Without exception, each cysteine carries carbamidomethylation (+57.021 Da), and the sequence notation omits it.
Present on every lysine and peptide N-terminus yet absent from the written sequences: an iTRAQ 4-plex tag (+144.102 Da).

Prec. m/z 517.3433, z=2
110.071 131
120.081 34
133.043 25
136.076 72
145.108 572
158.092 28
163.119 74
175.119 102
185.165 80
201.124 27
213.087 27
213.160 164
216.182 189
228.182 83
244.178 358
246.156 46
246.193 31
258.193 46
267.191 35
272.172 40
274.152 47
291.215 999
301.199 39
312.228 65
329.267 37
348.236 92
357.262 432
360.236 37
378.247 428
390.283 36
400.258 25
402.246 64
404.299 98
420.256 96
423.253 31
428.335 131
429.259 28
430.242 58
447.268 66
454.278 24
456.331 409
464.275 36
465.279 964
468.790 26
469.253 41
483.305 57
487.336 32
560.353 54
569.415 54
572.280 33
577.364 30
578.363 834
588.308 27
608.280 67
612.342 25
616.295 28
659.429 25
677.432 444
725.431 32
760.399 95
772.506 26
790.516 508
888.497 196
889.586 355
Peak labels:
145.11,whole tag
185.17,int. LV-CO
201.12,int. IS
213.16,int. LV
216.18,a1
244.18,b1
291.22,y1
329.27,a2
357.26,b2
360.24,y2-H2O
378.25,y2
428.34,a3
447.27,y3-H2O
456.33,b3
465.28,y3
560.35,y4-H2O
569.42,b4
578.36,y4
677.43,y5
772.51,y6-H2O
790.52,y6
Peptide call: VLVISSK
ID confidence: very likely
Chemical formula: C42[13C]6H88N10[15N]2O12; Error: -6.4 ppm; Explained intensity: 73%; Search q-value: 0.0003; From protein: DnaJ homolog subfamily A member 4 (Dnaja4, Q9JMC3); Location: 285-291; Organism: Mus musculus

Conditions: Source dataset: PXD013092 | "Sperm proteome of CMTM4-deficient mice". The sample was taken from Mus musculus. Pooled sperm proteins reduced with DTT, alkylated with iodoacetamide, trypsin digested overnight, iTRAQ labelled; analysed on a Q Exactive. The sample: material: sperm; itraq mix: Cmtm4 knockout and wild type. Digestion was done with trypsin. Mass spectrometer used: Q Exactive.